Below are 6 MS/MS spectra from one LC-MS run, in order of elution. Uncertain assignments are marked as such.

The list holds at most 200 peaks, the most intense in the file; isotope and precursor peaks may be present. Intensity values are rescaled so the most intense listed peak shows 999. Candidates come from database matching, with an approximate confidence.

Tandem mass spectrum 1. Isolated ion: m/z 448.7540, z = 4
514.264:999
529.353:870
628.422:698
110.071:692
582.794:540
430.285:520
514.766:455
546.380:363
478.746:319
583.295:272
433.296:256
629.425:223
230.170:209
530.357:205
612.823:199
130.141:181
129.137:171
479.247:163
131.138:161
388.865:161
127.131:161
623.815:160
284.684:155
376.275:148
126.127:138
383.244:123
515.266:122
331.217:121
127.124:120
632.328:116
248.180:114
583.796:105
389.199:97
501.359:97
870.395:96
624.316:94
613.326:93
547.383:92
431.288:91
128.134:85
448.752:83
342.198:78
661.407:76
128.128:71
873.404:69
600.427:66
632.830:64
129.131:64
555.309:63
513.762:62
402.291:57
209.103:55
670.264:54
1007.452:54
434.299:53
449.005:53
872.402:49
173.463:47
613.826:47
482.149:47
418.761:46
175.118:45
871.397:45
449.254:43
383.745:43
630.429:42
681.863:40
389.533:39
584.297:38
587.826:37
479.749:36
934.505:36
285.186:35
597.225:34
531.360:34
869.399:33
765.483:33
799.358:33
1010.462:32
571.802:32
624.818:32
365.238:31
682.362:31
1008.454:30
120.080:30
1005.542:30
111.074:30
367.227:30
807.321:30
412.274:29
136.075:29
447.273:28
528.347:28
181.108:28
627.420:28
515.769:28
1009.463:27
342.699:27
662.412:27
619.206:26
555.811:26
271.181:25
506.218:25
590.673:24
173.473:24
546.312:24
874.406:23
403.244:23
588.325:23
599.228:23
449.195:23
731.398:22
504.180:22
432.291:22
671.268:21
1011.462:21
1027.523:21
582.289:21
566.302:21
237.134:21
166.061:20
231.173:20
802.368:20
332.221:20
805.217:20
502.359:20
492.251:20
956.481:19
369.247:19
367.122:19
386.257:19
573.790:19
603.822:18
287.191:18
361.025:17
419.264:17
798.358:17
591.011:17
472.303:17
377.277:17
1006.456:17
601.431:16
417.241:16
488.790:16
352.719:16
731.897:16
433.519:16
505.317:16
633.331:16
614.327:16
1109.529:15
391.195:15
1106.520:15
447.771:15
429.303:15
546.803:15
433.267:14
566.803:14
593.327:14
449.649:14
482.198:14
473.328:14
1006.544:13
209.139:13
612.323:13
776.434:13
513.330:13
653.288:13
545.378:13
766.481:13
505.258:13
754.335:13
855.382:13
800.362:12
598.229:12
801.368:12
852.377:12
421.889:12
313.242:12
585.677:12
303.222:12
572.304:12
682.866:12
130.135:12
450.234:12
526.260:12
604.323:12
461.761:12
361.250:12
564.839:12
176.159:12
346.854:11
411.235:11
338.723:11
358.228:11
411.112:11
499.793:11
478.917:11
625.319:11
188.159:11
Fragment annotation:
376.275: y1
433.296: y2
546.380: y3
342.198: y4^2+
956.481: y7
478.746: y7^2+
1027.523: y8
514.264: y8^2+
582.794: y9^2+
388.865: y9^3+
632.328: y10^2+
421.889: y10^3+
681.863: y11^2+
731.398: y12^2+
331.217: b1
430.285: b2
529.353: b3
628.422: b4
765.483: b5
383.244: b5^2+
418.761: b6^2+
555.309: b9^2+
623.815: b10^2+
391.195: y5-NH3^2+
505.258: y8-H2O^2+
573.790: y9-H2O^2+
412.274: b2-H2O
488.790: b8-H2O^2+
303.222: a1
402.291: a2
501.359: a3
600.427: a4
448.752: parent^4+
181.108: internal HA-CO
209.103: internal HA
209.139: internal VH-CO
237.134: internal VH
411.112: internal GTDD[+21.9819]
110.071: imm(H)
230.170: intact tag
126.127: reporter
127.124: reporter
127.131: reporter
128.128: reporter
128.134: reporter
129.131: reporter
129.137: reporter
130.135: reporter
130.141: reporter
131.138: reporter
111.074: imm(H) 13C
231.173: intact tag 13C
332.221: b1 13C
342.699: y4^2+ 13C
377.277: y1 13C
383.745: b5^2+ 13C
389.199: y9^3+ 13C
389.533: y9^3+ 13C2
419.264: b6^2+ 13C
431.288: b2 13C
432.291: b2 13C2
434.299: y2 13C
449.005: parent^4+ 13C
449.254: parent^4+ 13C2
479.247: y7^2+ 13C
479.749: y7^2+ 13C2
502.359: a3 13C
514.766: y8^2+ 13C
515.266: y8^2+ 13C2
515.769: y8^2+ 13C3
530.357: b3 13C
531.360: b3 13C2
547.383: y3 13C
555.811: b9^2+ 13C
583.295: y9^2+ 13C
583.796: y9^2+ 13C2
584.297: y9^2+ 13C3
601.431: a4 13C
624.316: b10^2+ 13C
624.818: b10^2+ 13C2
625.319: b10^2+ 13C3
629.425: b4 13C
630.429: b4 13C2
632.830: y10^2+ 13C
633.331: y10^2+ 13C2
682.362: y11^2+ 13C
682.866: y11^2+ 13C2
731.897: y12^2+ 13C
766.481: b5 13C
Best hit: [+229.1629]-TVVVHAGTDDLGK[+229.1629] with a sodium ion in place of a proton (+21.982 Da); the site is not settled - probable, 90%

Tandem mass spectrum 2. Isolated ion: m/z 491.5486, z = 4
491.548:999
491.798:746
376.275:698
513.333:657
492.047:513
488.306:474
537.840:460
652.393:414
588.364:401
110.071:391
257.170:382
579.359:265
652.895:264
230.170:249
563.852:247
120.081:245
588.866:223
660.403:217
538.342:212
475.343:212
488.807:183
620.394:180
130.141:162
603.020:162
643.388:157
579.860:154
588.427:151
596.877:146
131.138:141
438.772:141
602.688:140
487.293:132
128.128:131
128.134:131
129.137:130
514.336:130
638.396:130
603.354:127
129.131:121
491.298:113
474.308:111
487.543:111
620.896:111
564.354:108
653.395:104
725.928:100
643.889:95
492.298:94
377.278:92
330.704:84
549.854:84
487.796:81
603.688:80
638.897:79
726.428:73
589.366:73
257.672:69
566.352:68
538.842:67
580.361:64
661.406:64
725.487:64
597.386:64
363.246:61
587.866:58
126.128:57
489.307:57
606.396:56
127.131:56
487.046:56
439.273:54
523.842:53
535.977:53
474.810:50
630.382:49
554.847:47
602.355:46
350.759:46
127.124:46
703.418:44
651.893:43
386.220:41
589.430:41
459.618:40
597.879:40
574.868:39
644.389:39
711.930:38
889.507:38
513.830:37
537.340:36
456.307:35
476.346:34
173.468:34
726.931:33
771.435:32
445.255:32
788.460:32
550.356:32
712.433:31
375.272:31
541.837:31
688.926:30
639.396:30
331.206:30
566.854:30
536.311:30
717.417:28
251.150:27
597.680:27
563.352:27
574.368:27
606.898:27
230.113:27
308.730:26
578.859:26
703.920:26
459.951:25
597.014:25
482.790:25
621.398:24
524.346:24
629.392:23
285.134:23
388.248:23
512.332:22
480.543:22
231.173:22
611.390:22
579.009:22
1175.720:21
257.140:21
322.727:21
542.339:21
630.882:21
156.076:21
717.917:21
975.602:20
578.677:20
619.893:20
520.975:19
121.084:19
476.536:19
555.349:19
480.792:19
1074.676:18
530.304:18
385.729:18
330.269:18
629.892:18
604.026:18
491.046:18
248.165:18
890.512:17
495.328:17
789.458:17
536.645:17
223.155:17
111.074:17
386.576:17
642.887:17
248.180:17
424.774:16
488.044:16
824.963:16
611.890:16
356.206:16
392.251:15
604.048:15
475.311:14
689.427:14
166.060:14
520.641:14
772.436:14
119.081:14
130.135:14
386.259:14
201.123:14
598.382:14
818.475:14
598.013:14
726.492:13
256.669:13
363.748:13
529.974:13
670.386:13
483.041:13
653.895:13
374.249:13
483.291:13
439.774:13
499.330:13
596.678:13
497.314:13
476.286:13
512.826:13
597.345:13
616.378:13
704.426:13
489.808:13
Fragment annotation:
376.275: y1
513.333: y2
257.170: y2^2+
660.403: y3
330.704: y3^2+
788.460: y4
889.507: y5
445.255: y5^2+
388.248: b2^2+
438.772: b3^2+
975.602: b4
488.306: b4^2+
1074.676: b5
537.840: b5^2+
1175.720: b6
588.364: b6^2+
652.393: b7^2+
725.928: b8^2+
529.974: b9^3+
771.435: y4-NH3
386.220: y4-NH3^2+
579.359: b6-H2O^2+
643.388: b7-H2O^2+
717.417: b8-NH3^2+
487.046: parent-H2O^4+
487.293: parent-NH3^4+
491.548: parent^4+
201.123: internal TV
230.113: internal TQ
257.140: internal FH-CO
285.134: internal FH
110.071: imm(H)
120.081: imm(F)
230.170: intact tag
126.128: reporter
127.124: reporter
127.131: reporter
128.128: reporter
128.134: reporter
129.131: reporter
129.137: reporter
130.135: reporter
130.141: reporter
131.138: reporter
111.074: imm(H) 13C
121.084: imm(F) 13C
231.173: intact tag 13C
257.672: y2^2+ 13C
331.206: y3^2+ 13C
377.278: y1 13C
439.273: b3^2+ 13C
439.774: b3^2+ 13C2
487.543: parent-NH3^4+ 13C
487.796: parent-NH3^4+ 13C2
488.044: parent-NH3^4+ 13C3
488.807: b4^2+ 13C
489.307: b4^2+ 13C2
489.808: b4^2+ 13C3
491.798: parent^4+ 13C
492.047: parent^4+ 13C2
492.298: parent^4+ 13C3
514.336: y2 13C
530.304: b9^3+ 13C
538.342: b5^2+ 13C
538.842: b5^2+ 13C2
579.860: b6-H2O^2+ 13C
580.361: b6-H2O^2+ 13C2
588.866: b6^2+ 13C
589.366: b6^2+ 13C2
643.889: b7-H2O^2+ 13C
644.389: b7-H2O^2+ 13C2
652.895: b7^2+ 13C
653.395: b7^2+ 13C2
653.895: b7^2+ 13C3
661.406: y3 13C
717.917: b8-NH3^2+ 13C
726.428: b8^2+ 13C
726.931: b8^2+ 13C2
772.436: y4-NH3 13C
789.458: y4 13C
890.512: y5 13C
Best hit: [+229.1629]-K[+229.1629]M[+57.0215]TVVTQFHK[+229.1629] - probable, 90%

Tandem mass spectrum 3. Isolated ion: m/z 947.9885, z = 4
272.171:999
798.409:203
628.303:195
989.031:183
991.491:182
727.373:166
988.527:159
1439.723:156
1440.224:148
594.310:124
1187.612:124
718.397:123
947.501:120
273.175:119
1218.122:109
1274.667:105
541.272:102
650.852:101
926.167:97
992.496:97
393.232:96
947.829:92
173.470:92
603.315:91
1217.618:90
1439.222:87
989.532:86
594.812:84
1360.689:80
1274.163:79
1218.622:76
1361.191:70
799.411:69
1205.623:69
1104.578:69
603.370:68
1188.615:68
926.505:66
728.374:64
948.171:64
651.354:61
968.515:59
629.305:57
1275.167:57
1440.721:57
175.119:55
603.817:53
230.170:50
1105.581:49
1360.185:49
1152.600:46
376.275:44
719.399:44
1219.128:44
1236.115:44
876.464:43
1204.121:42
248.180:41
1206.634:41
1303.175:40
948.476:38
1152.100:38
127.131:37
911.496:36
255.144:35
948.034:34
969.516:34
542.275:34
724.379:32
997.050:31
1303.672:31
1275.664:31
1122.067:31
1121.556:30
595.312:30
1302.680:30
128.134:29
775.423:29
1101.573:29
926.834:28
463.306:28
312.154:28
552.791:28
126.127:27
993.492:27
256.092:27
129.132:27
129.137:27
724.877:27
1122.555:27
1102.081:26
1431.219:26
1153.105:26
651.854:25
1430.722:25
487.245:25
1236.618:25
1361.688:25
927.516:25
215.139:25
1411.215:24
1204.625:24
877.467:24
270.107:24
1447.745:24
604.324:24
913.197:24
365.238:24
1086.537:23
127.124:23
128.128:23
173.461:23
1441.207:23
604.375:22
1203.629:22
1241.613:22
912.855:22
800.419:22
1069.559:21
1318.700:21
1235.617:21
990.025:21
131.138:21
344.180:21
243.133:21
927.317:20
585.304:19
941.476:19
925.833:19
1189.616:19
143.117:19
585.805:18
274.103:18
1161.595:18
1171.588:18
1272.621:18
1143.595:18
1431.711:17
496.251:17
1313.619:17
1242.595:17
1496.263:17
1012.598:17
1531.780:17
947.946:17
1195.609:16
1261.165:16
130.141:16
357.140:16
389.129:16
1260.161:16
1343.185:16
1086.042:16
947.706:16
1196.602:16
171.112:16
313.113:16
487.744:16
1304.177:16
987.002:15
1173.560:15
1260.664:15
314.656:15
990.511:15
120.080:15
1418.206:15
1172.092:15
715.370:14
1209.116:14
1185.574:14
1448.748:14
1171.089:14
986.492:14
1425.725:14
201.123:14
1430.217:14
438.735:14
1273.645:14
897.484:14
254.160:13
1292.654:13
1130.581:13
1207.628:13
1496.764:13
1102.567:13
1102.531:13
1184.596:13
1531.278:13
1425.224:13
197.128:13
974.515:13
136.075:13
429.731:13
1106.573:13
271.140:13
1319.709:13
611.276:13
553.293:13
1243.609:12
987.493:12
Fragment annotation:
175.119: y1
272.171: y2
541.272: y5
271.140: y5^2+
628.303: y6
314.656: y6^2+
727.373: y7
798.409: y8
911.496: y9
968.515: y10
1069.559: y11
1184.596: y12
1241.613: y13
1086.042: y21^2+
1121.556: y22^2+
1171.089: y23^2+
1235.617: y24^2+
393.232: b1
603.370: b3
718.397: b4
775.423: b5
876.464: b6
991.491: b7
1104.578: b8
1205.623: b9
1318.700: b10
1447.745: b11
988.527: b16^2+
1101.573: b18^2+
1152.100: b19^2+
1217.618: b20^2+
1274.163: b21^2+
1302.680: b22^2+
1360.185: b23^2+
1439.222: b25^2+
1531.278: b27^2+
254.160: y2-H2O
255.144: y2-NH3
611.276: y6-NH3
1187.612: b9-H2O
1143.595: b19-NH3^2+
1209.116: b20-NH3^2+
1430.217: b25-H2O^2+
365.238: a1
143.117: internal VA-CO
171.112: internal VA
197.128: internal LT-H2O
215.139: internal LT
243.133: internal IE
256.092: internal DGT-H2O
270.107: internal PGD
274.103: internal DGT
344.180: internal TIE
357.140: internal SPGD
389.129: internal DGTD
136.075: imm(Y)
230.170: intact tag
126.127: reporter
127.124: reporter
127.131: reporter
128.128: reporter
128.134: reporter
129.132: reporter
129.137: reporter
130.141: reporter
131.138: reporter
273.175: y2 13C
542.275: y5 13C
604.375: b3 13C
629.305: y6 13C
719.399: b4 13C
728.374: y7 13C
799.411: y8 13C
800.419: y8 13C2
877.467: b6 13C
969.516: y10 13C
989.031: b16^2+ 13C
989.532: b16^2+ 13C2
990.025: b16^2+ 13C3
992.496: b7 13C
993.492: b7 13C2
1086.537: y21^2+ 13C
1102.081: b18^2+ 13C
1105.581: b8 13C
1122.067: y22^2+ 13C
1152.600: b19^2+ 13C
1153.105: b19^2+ 13C2
1171.588: y23^2+ 13C
1172.092: y23^2+ 13C2
1188.615: b9-H2O 13C
1189.616: b9-H2O 13C2
1206.634: b9 13C
1207.628: b9 13C2
1218.122: b20^2+ 13C
1218.622: b20^2+ 13C2
1219.128: b20^2+ 13C3
1236.115: y24^2+ 13C
1236.618: y24^2+ 13C2
1274.667: b21^2+ 13C
1275.167: b21^2+ 13C2
1275.664: b21^2+ 13C3
1303.175: b22^2+ 13C
1303.672: b22^2+ 13C2
1304.177: b22^2+ 13C3
1319.709: b10 13C
1360.689: b23^2+ 13C
1361.191: b23^2+ 13C2
1361.688: b23^2+ 13C3
1430.722: b25-H2O^2+ 13C
1431.219: b25-H2O^2+ 13C2
1431.711: b25-H2O^2+ 13C3
1439.723: b25^2+ 13C
1440.224: b25^2+ 13C2
1440.721: b25^2+ 13C3
1448.748: b11 13C
1531.780: b27^2+ 13C
Best hit: [+229.1629]-YPIDGTDLTIEVATTRPETMLGDTGIAVSPGDPR picked at isotope +1 - secure, 99%

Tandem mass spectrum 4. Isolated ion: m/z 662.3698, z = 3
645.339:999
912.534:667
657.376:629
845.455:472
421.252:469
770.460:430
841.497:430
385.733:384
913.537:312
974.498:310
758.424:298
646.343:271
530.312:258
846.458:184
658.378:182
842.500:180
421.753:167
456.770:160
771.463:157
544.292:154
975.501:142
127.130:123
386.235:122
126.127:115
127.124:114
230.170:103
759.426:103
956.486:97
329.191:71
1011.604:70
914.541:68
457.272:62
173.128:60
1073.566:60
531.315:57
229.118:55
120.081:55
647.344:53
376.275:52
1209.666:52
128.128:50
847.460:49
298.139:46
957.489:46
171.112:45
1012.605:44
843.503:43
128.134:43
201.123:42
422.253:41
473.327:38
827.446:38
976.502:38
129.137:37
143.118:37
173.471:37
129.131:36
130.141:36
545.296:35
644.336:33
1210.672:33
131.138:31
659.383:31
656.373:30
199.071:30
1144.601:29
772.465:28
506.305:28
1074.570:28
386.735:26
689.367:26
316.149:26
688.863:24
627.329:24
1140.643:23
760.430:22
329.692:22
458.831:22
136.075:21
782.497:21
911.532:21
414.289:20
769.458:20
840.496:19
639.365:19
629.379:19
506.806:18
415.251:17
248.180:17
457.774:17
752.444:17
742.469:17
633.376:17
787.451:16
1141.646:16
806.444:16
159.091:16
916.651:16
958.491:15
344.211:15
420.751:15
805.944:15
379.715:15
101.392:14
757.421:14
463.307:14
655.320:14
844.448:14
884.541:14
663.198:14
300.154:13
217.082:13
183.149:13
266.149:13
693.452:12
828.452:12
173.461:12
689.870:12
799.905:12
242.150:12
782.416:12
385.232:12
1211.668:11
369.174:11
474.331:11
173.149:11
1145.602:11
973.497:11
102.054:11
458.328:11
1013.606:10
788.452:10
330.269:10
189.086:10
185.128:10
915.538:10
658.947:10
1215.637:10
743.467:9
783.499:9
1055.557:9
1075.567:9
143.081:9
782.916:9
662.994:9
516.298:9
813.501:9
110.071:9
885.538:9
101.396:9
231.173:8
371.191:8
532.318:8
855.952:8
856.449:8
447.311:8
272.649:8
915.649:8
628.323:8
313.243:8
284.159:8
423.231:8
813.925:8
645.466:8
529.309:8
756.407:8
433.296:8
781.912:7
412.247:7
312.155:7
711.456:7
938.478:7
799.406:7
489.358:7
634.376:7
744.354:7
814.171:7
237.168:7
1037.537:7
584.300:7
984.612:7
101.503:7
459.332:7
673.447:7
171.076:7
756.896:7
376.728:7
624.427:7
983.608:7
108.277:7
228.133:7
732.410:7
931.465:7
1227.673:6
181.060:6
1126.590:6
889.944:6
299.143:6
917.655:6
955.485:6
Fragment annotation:
376.275: y1
433.296: y2
530.312: y3
645.339: y4
758.424: y5
379.715: y5^2+
845.455: y6
423.231: y6^2+
974.498: y7
1073.566: y8
1144.601: y9
1215.637: y10
344.211: b1
415.251: b2
544.292: b3
657.376: b4
770.460: b5
841.497: b6
912.534: b7
1011.604: b8
1140.643: b9
1227.673: b10
627.329: y4-H2O
827.446: y6-H2O
956.486: y7-H2O
1055.557: y8-H2O
1126.590: y9-H2O
639.365: b4-H2O
752.444: b5-H2O
1209.666: b10-H2O
516.298: a3
629.379: a4
742.469: a5
813.501: a6
884.541: a7
983.608: a8
143.081: internal AA
143.118: internal AV-CO
171.112: internal AV
173.128: internal SL-CO
185.128: internal LA
189.086: internal ES-CO
199.071: internal ES-H2O
201.123: internal SL
217.082: internal ES
229.118: internal VE
242.150: internal AAV
298.139: internal VES-H2O
300.154: internal AVE
316.149: internal VES
371.191: internal AAVE
102.054: imm(E)
230.170: intact tag
126.127: reporter
127.124: reporter
127.130: reporter
128.128: reporter
128.134: reporter
129.131: reporter
129.137: reporter
130.141: reporter
131.138: reporter
231.173: intact tag 13C
299.143: internal VES-H2O 13C
531.315: y3 13C
532.318: y3 13C2
545.296: b3 13C
646.343: y4 13C
647.344: y4 13C2
658.378: b4 13C
659.383: b4 13C2
743.467: a5 13C
759.426: y5 13C
760.430: y5 13C2
771.463: b5 13C
772.465: b5 13C2
828.452: y6-H2O 13C
842.500: b6 13C
843.503: b6 13C2
846.458: y6 13C
847.460: y6 13C2
885.538: a7 13C
913.537: b7 13C
914.541: b7 13C2
915.538: b7 13C3
957.489: y7-H2O 13C
958.491: y7-H2O 13C2
975.501: y7 13C
976.502: y7 13C2
984.612: a8 13C
1012.605: b8 13C
1013.606: b8 13C2
1074.570: y8 13C
1075.567: y8 13C2
1141.646: b9 13C
1145.602: y9 13C
1210.672: b10-H2O 13C
1211.668: b10-H2O 13C2
Best hit: [+229.1629]-NAELLAAVESLDN[-17.0265]GK[+229.1629] - favoured, 75%

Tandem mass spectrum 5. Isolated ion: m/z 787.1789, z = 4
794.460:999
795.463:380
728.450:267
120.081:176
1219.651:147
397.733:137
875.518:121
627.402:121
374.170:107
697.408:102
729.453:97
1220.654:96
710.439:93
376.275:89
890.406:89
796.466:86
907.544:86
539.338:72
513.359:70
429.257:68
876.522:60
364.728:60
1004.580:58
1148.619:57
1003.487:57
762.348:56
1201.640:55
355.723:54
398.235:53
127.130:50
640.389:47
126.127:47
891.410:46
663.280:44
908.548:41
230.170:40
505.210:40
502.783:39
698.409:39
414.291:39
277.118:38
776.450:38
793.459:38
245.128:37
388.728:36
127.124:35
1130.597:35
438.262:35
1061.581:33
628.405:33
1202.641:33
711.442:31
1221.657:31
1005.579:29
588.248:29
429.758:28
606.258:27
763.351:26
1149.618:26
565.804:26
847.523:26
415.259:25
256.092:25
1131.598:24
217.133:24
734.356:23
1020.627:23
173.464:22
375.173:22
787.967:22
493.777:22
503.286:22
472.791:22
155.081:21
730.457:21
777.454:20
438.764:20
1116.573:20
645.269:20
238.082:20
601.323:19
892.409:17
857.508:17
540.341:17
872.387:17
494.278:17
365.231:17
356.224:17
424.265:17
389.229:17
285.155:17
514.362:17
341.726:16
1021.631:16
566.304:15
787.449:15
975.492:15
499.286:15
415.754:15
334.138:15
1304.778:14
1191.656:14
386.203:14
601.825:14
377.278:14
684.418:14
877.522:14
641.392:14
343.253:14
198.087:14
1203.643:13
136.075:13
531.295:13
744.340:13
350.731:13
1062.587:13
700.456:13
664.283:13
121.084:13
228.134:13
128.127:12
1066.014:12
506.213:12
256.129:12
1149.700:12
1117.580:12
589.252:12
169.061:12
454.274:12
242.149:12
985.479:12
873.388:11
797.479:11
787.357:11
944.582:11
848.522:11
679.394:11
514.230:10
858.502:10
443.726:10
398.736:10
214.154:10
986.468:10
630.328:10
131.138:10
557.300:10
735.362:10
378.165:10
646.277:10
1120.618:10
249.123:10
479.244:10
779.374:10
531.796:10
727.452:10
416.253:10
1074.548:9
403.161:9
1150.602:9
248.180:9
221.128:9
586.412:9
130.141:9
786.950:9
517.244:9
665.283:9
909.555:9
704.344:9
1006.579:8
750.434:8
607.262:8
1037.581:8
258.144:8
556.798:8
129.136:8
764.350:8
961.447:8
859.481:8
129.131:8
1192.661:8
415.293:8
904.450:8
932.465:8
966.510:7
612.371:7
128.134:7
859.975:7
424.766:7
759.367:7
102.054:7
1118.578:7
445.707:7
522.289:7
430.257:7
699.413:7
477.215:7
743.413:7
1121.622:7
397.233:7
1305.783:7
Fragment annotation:
376.275: y1
539.338: y2
640.389: y3
697.408: y4
794.460: y5
397.733: y5^2+
907.544: y6
454.274: y6^2+
1020.627: y7
1304.778: y10
343.253: b1
414.291: b2
513.359: b3
627.402: b4
728.450: b5
875.518: b6
1061.581: b8
1148.619: b9
1219.651: b10
679.394: y4-H2O
776.450: y5-H2O
388.728: y5-H2O^2+
710.439: b5-H2O
857.508: b6-H2O
1130.597: b9-H2O
1201.640: b10-H2O
700.456: a5
847.523: a6
1120.618: a9
1191.656: a10
155.081: internal PG
214.154: internal QI-CO
217.133: internal PF-CO
221.128: internal TF-CO
228.134: internal VQ
242.149: internal QI
245.128: internal PF
249.123: internal TF
256.129: internal SAP
258.144: internal TGV
277.118: internal FE
285.155: internal AVN
334.138: internal FEG
374.170: internal PFE
378.165: internal TFE
386.203: internal AVNT
102.054: imm(E)
120.081: imm(F)
136.075: imm(Y)
230.170: intact tag
126.127: reporter
127.124: reporter
127.130: reporter
128.127: reporter
128.134: reporter
129.131: reporter
129.136: reporter
130.141: reporter
131.138: reporter
121.084: imm(F) 13C
375.173: internal PFE 13C
377.278: y1 13C
389.229: y5-H2O^2+ 13C
398.235: y5^2+ 13C
398.736: y5^2+ 13C2
415.293: b2 13C
514.362: b3 13C
540.341: y2 13C
628.405: b4 13C
641.392: y3 13C
698.409: y4 13C
699.413: y4 13C2
711.442: b5-H2O 13C
729.453: b5 13C
730.457: b5 13C2
777.454: y5-H2O 13C
795.463: y5 13C
796.466: y5 13C2
848.522: a6 13C
876.522: b6 13C
877.522: b6 13C2
908.548: y6 13C
909.555: y6 13C2
1021.631: y7 13C
1062.587: b8 13C
1121.622: a9 13C
1131.598: b9-H2O 13C
1149.618: b9 13C
1192.661: a10 13C
1202.641: b10-H2O 13C
1203.643: b10-H2O 13C2
1220.654: b10 13C
1221.657: b10 13C2
1305.783: y10 13C
Best hit: [+229.1629]-LAVNTFEGSAPFEM[+15.9949]TGVQIIPGTYK[+229.1629] picked at isotope +1 - probable, 90%

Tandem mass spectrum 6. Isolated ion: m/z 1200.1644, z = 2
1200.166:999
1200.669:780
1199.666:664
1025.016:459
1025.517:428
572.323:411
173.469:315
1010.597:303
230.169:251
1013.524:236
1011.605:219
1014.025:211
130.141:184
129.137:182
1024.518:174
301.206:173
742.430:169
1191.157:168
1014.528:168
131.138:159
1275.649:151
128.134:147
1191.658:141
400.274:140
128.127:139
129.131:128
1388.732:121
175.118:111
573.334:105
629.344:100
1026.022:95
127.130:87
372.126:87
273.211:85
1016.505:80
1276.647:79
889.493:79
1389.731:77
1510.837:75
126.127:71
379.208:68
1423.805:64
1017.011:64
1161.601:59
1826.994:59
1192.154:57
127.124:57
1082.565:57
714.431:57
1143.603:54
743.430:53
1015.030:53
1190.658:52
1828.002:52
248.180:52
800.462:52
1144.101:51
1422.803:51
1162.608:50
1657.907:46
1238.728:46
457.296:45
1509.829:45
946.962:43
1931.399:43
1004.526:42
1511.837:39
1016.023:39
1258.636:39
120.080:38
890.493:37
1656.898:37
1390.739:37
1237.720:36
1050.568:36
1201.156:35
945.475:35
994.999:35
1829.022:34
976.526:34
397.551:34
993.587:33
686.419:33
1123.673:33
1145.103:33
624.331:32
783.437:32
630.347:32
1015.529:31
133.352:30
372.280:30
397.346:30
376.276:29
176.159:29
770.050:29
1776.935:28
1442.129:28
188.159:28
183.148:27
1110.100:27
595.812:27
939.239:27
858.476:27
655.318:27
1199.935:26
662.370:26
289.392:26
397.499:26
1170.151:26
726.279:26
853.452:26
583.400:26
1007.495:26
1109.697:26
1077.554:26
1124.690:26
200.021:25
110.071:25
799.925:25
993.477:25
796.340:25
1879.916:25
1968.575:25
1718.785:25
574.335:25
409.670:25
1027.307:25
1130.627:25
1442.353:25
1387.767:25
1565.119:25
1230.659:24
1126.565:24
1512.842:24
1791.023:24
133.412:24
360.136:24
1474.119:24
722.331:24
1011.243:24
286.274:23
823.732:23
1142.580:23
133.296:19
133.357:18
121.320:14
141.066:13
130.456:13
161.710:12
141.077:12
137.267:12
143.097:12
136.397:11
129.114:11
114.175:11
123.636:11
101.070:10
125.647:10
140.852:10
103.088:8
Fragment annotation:
175.118: y1
573.334: y5
686.419: y6
800.462: y7
1010.597: y9
1123.673: y10
1237.720: y11
1422.803: y13
1509.829: y14
1656.898: y15
1826.994: y17
301.206: b1
400.274: b2
457.296: b3
572.323: b4
629.344: b5
742.430: b6
889.493: b7
976.526: b8
1161.601: b10
1275.649: b11
1388.732: b12
783.437: y7-NH3
1143.603: b10-H2O
273.211: a1
372.280: a2
714.431: a6
1190.658: parent-H2O^2+
1191.157: parent-NH3^2+
1199.666: parent^2+
624.331: internal PLNLGE
101.070: imm(Q)
120.080: imm(F)
129.114: imm(R)
230.169: intact tag
126.127: reporter
127.124: reporter
127.130: reporter
128.127: reporter
128.134: reporter
129.131: reporter
129.137: reporter
130.141: reporter
131.138: reporter
574.335: y5 13C
630.347: b5 13C
743.430: b6 13C
890.493: b7 13C
1011.605: y9 13C
1162.608: b10 13C
1191.658: parent-NH3^2+ 13C
1192.154: parent-NH3^2+ 13C2
1200.166: parent^2+ 13C
1200.669: parent^2+ 13C2
1238.728: y11 13C
1276.647: b11 13C
1389.731: b12 13C
1390.739: b12 13C2
1423.805: y13 13C
1510.837: y14 13C
1511.837: y14 13C2
1512.842: y14 13C3
1657.907: y15 13C
1828.002: y17 13C
Best hit: [+229.1629]-AVGDGLFSGQNIPLNLGEVLR picked at isotope +1 - secure, 99%

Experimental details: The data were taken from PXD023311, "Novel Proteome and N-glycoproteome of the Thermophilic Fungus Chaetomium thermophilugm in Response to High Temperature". The biological material was derived from Thermochaetoides thermophila. The peptides come from proteins digested with trypsin. These are HCD spectra acquired on Q Exactive Plus.